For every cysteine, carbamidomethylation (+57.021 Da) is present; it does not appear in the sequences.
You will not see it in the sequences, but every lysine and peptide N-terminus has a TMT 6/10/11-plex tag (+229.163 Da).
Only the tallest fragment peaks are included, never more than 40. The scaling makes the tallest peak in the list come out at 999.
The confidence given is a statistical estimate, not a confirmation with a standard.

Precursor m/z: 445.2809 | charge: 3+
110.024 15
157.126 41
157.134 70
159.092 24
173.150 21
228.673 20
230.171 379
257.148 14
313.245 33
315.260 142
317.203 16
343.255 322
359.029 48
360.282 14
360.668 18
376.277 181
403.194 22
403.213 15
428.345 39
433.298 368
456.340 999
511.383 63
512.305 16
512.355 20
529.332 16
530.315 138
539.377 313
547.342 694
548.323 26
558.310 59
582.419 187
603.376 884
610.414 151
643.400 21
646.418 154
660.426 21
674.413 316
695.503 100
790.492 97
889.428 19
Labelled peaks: y1+ +K at 376.277, y2+ +G at 433.298, y3+ +N at 547.342, y4+ +I at 660.426, b1+ +I at 343.255, b2+ +L at 456.340, b3+ +M(ox) at 603.376, b4+ +A at 674.413, y3-H2O+ at 529.332, y3-NH3+ at 530.315, y4-NH3+ at 643.400, b3-CH4SO+ at 539.377, b4-CH4SO+ at 610.414, a1+ at 315.260, a2+ at 428.345, a4+ at 646.418, tag ion at 230.171
Suggested sequence: ILM(ox)AINGK 99%
PTMs: oxidation on M3; Monoisotopic mass: 1332.8205 Da; Precursor mass error: +0.3 ppm; Matched intensity: 84%; Species: Homo sapiens; Neutral mass: 1332.821 Da; Order not fixed by the main ion series: none

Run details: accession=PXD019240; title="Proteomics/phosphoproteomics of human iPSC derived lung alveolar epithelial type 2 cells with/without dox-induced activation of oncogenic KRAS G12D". The sample analysed here came from Homo sapiens. Experimental condition: strain: iPSC line with NKX2-1 GFP and SFTPC tdTomato reporters; material: iPSC-derived alveolar epithelial type 2 cells; genotype: doxycycline-inducible KRAS G12D in AAVS1; extract: whole proteome; tmt mix: doxycycline vs vehicle. The enzyme used for digestion was trypsin. Recorded on Q Exactive HF-X. Charge deconvolution was applied to those fragments whose charge was readable.